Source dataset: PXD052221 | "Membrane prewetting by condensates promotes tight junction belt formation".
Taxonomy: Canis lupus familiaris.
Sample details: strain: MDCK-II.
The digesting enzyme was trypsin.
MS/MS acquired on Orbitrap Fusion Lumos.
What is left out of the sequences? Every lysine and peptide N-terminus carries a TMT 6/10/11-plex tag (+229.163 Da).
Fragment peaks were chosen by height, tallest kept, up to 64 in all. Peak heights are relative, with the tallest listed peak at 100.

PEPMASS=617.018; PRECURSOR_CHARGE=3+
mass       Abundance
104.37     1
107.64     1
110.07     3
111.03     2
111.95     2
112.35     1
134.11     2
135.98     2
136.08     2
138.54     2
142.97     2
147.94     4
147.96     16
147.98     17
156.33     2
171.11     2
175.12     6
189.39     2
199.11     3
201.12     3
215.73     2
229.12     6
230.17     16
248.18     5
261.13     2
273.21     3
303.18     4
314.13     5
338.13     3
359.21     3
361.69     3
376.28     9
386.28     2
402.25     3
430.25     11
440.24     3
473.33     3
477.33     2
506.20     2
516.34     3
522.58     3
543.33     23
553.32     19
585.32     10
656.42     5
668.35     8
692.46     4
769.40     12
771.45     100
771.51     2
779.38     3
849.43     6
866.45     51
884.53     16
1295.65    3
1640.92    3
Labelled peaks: y1 +R = 175.12, y2 +Q = 303.18, y3 +H = 440.24, y4 +I = 553.32, y5 +D = 668.35, y6 +T = 769.40, y7 +P = 866.45, b1 +E = 359.21, b2 +A = 430.25, b3 +I = 543.33, b4 +L = 656.42, b5 +D = 771.45, b6 +I = 884.53, y7-NH3 = 849.43, a2 = 402.25, int PT-CO = 171.11, int PT = 199.11, int LD-CO = 201.12, int LD = 229.12, int PTD = 314.13, immonium H = 110.07, whole tag = 230.17
Assignment: EAILDIVPTDIHQR
Match probability: 99%
Modified residues: only the fixed ones
Formula: C79[13C]4H138N21[15N]O25
Share of listed intensity explained: 71%
Backbone bonds with an ion: 13 of 13
Protein match: Fructose-1,6-bisphosphatase 1 (FBP1, A0A8C0QLN3)
Protein positions: 494-507
Taxon: Canis lupus
Neutral mass: 1848.032 Da